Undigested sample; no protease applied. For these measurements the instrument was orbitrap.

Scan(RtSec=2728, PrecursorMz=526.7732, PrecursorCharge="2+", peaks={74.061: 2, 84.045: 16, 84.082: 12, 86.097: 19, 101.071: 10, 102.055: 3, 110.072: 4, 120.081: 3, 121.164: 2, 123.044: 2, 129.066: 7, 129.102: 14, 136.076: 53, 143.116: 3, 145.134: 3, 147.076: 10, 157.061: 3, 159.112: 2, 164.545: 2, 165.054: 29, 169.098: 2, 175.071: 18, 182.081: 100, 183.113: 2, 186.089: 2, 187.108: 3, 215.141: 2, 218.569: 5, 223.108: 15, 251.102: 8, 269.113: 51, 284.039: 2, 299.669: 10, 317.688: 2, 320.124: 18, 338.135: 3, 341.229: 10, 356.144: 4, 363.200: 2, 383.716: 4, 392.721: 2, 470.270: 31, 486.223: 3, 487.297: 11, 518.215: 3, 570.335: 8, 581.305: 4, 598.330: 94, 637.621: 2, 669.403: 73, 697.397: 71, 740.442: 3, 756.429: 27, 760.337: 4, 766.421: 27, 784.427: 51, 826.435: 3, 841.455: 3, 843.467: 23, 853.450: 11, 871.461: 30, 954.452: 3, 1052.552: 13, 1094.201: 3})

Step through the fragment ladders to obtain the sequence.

The precursor at m/z 526.7732, charge 2+, has a neutral mass of 1051.532 Da.

Starting from water plus a proton (19.018), the y series reads from the C-terminus:
y1 182.081: +163.063 = Y
y2 269.113: +87.032 = S
y3 356.144: +87.031 = S
From the final y ion to the whole peptide (MH+): 696.40 = a gap (residues unknown)

b series from the N-terminal end, starting value H+ (1.007):
b? 341.229: +340.222 = a gap (residues unknown)
b? 470.270: +129.041 = E
b? 598.330: +128.060 = Q
b? 697.397: +99.067 = V
b? 784.427: +87.030 = S
b? 871.461: +87.034 = S
From the last b ion to the whole peptide (MH+, less water): 163.07 = Y

The steps fix [gap 340.222]EQVSSY, where a mass stands for residues that they leave open.

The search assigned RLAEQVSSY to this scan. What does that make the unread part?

340.222: RLA, 340.222 by calculation
Peptide mass: 1051.530 Da (calculated).

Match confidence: firm, 99%
Annotated peaks: 84.05 [imm(E-H2O)]; 86.10 [imm(L/I)]; 101.07 [imm(Q)]; 102.06 [imm(E)]; 136.08 [imm(Y)]; 147.08 [int(SS-CO)]; 157.06 [int(SS-H2O)]; 159.11 [int(VS-CO)]; 169.10 [int(VS-H2O)]; 175.07 [int(SS)]; 182.08 [y1]; 187.11 [int(VS)]; 251.10 [y2-H2O]; 269.11 [y2]; 299.67 [b5²⁺]; 338.14 [y3-H2O]; 341.23 [b3]; 356.14 [y3]; 383.72 [b7-H2O²⁺]; 392.72 [b7²⁺]; 470.27 [b4]; 570.34 [a5]; 581.31 [b5-NH3]; 598.33 [b5]; 669.40 [a6]; 697.40 [b6]; 766.42 [b7-H2O]; 784.43 [b7]; 843.47 [a8]; 853.45 [b8-H2O]; 871.46 [b8]